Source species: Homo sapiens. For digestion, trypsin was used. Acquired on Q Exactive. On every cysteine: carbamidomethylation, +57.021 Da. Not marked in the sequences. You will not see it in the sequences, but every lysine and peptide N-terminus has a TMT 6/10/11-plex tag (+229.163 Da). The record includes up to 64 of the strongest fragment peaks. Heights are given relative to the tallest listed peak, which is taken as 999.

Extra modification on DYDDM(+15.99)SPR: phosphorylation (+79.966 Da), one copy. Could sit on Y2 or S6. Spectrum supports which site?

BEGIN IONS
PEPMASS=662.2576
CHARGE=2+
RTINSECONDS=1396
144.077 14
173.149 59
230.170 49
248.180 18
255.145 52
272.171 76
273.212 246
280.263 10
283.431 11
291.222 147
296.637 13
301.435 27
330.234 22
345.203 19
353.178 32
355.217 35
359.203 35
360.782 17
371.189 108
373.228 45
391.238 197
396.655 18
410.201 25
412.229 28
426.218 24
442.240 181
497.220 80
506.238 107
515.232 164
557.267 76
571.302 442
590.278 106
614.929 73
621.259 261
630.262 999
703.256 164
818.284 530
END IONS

Modified at Y2: DY(+79.97)DDM(+15.99)SPR. Compatible with y(5) at 621.259, b(3) at 703.256 and b(4) at 818.284: Y2. Not compatible: S6.

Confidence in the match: highly likely, 90%
Matched peaks:
- 630.262: p-CH4SO^2
- 818.284: b(4)
- 621.259: y(5)
- 442.240: y(4)-CH4SO
- 703.256: b(3)
- 506.238: y(4)
- 557.267: y(5)-CH4SO
- 272.171: y(2)
- 255.145: y(2)-NH3
- 230.170: tag ion
- 359.203: y(3)
- 345.203: b(1)